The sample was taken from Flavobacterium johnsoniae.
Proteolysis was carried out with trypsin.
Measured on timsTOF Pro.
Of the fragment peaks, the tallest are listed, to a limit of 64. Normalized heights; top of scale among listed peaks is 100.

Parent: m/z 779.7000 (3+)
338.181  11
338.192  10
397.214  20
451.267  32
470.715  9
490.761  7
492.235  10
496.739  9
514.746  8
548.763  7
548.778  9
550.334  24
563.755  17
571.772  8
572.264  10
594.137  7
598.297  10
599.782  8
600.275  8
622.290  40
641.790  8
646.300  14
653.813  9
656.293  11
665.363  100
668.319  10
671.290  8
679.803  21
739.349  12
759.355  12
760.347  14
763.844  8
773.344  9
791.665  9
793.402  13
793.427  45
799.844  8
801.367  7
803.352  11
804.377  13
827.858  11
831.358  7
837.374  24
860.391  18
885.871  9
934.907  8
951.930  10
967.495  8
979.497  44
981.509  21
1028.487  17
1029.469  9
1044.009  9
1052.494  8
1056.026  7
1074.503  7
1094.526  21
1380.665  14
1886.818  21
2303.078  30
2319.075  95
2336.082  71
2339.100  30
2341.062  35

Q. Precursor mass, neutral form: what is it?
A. Neutral mass: 2336.078 Da; formula: (m/z − 1.00728) × 3.

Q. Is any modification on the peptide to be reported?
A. None.

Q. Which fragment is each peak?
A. 338.181 y2; 451.267 y3; 550.334 y4; 665.363 y5; 793.427 y6; 397.214 y6++; 979.497 y7; 1094.526 y8; 598.297 y9++; 1380.665 y11; 739.349 y12++; 860.391 b8; 1028.487 b10; 514.746 b10++; 571.772 b11++; 622.290 b12++; 679.803 b13++; 1886.818 b17; 646.300 y10-H2O++; 759.355 y13-NH3++; 470.715 b9-NH3++; 671.290 b13-NH3++; 763.844 b14-H2O++; 827.858 b15-H2O++; 885.871 b16-NH3++; 934.907 b17-H2O++

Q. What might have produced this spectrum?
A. SFTTHTQGPANTDWQDVIYR
Assignment confidence: confident
Could also be: none in contention

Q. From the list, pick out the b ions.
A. b8, b10, b11, b12, b13 and b17.

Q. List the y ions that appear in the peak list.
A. y2, y3, y4, y5, y6, y7, y8, y9, y11 and y12.